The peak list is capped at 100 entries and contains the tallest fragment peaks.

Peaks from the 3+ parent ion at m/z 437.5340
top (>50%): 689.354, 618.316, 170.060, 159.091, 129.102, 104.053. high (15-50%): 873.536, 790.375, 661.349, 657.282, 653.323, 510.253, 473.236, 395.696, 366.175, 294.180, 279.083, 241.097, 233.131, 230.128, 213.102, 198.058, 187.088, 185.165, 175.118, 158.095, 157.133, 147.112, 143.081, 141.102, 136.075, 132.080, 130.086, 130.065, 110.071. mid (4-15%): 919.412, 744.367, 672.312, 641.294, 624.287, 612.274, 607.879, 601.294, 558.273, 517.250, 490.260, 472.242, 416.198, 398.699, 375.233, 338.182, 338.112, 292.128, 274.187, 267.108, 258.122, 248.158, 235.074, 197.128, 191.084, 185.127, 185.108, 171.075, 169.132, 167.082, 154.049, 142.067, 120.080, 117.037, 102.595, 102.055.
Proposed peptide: M[Oxidation]MLEHYQNTK (weak, 55%); alternatively MM[Oxidation]LEHYQNTK (weak, 45%)
Measured neutral mass: 1309.580 Da
Fragment matches, taking the likeliest candidate: 104.053 -> M immonium; 129.102 -> y1-H2O; 136.075 -> Y immonium; 130.086 -> y1-NH3; 110.071 -> H immonium; 147.112 -> y1; 653.323 -> y5; 473.236 -> y4-NH3; 790.375 -> y6; 395.696 -> y6^2; 279.083 -> b2; 416.198 -> precursor-CH4SO^3; 248.158 -> y2; 102.055 -> E immonium; 919.412 -> y7; 490.260 -> y4

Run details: Proteolysis: trypsin. Source instrument: Q Exactive. Multiply charged fragments may be listed at their singly charged m/z, since the data were charge-deconvoluted.